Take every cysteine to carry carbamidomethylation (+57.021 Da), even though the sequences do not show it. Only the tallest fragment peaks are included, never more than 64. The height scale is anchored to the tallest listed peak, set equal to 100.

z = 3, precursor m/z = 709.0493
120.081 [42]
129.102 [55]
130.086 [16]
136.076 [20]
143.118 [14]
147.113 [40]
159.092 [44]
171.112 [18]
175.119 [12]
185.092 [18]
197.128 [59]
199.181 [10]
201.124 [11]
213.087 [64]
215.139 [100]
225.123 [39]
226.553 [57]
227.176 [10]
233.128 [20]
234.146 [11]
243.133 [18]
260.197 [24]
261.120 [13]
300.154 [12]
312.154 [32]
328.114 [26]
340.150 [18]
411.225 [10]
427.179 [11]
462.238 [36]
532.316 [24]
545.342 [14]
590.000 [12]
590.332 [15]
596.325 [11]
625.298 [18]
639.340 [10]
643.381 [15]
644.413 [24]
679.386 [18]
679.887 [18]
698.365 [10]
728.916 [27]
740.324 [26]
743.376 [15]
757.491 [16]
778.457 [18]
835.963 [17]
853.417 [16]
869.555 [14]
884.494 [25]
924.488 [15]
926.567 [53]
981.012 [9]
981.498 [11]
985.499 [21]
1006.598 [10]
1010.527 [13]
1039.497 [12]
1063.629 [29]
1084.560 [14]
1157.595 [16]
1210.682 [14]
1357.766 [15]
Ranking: {"ELDPDVVFFHGPQSLALLK": "near certain"}
PTMs: none
Calculated mass: 2124.1255 Da
Precursor mass error: +0.2 ppm
Share of listed intensity explained: 59%
Bonds covered: 12 of 18
Protein match: Glycosyltransferase (Ferpe_0109, H9U9S8)
Residues whose order the peaks leave open: E1-L2, P12-L17
Peaks accounted for:
147.113	y1
260.197	y2
869.555	y8
926.567	y9
1063.629	y10
532.316	y10++
1210.682	y11
1357.766	y12
679.386	y12++
728.916	y13++
778.457	y14++
835.963	y15++
884.494	y16++
590.000	y16+++
243.133	b2
129.102	y1-H2O
130.086	y1-NH3
225.123	b2-H2O
340.150	b3-H2O
981.012	b18-H2O++
981.498	b18-NH3++
215.139	a2
185.092	internal DP-CO
199.181	internal LL-CO
201.124	internal SL
213.087	internal DP
227.176	internal LL
312.154	internal PDV
328.114	internal DPD
411.225	internal PDVV
120.081	immonium F
590.332	y16+++ M+1
679.887	y12++ M+1
Likely interfering peptide: SMKPGEILEVWIDYPMSK (3+, m/z 708.36): y2 234.146, y4 462.238, y5 625.298, y6 740.324, b7 743.376, y7 853.417, b9 985.499, y8 1039.497

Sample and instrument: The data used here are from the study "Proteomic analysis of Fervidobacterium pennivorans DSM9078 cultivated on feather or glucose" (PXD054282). Species of origin: Fervidobacterium pennivorans DSM 9078. Digested with trypsin. Acquisition instrument: Orbitrap Exploris 480.